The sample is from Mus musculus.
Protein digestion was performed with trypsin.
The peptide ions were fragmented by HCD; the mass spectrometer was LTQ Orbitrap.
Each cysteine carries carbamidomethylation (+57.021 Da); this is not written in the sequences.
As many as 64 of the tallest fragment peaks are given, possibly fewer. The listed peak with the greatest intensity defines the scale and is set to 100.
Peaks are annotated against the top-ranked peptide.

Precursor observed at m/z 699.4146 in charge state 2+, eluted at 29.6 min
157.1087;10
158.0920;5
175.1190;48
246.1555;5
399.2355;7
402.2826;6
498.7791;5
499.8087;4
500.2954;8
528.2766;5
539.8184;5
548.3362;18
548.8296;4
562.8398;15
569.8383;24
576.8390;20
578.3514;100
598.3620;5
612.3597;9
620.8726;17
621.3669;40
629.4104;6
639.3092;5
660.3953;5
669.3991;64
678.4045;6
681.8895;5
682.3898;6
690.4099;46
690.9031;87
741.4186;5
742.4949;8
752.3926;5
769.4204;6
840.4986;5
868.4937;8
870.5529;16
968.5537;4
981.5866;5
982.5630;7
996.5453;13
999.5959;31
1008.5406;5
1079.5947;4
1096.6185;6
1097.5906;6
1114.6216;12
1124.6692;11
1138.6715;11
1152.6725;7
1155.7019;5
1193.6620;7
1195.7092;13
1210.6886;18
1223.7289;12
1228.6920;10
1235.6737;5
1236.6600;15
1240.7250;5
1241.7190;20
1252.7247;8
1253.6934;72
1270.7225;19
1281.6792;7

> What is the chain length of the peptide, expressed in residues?
It has 11 residues.

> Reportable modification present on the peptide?
Yes. On the peptide: dimethylation on the N-terminus and dimethylation on K9.

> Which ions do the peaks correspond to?
175.1190 = y1 +R, 246.1555 = y2 +A, 402.2826 = y3 +K[Dimethyl], 629.4104 = y5 +VQ, 742.4949 = y6 +L, 870.5529 = y7 +Q, 999.5959 = y8 +E, 1155.7019 = y9 +R, 578.3514 = y9^2, 1270.7225 = y10 +D, 399.2355 = b3 +[Dimethyl]-VDR, 528.2766 = b4 +E, 769.4204 = b6 +QL, 868.4937 = b7 +V, 996.5453 = b8 +Q, 498.7791 = b8^2, 1152.6725 = b9 +K[Dimethyl], 576.8390 = b9^2, 612.3597 = b10^2 +A, 157.1087 = y1-18, 158.0920 = y1-17, 981.5866 = y8-18, 982.5630 = y8-17, 1138.6715 = y9-17, 569.8383 = y9-17^2, 1253.6934 = y10-17, 639.3092 = b5-17, 752.3926 = b6-17, 840.4986 = a7, 968.5537 = a8, 690.4099 = precursor-18^2, 690.9031 = precursor-17^2

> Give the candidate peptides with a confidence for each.
[Dimethyl]-VDREQLVQK[Dimethyl]AR
Confidence in the match: good
Lower-ranked matches: none

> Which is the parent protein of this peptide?
14-3-3 protein gamma (Ywhag, P61982), residues 2 to 12.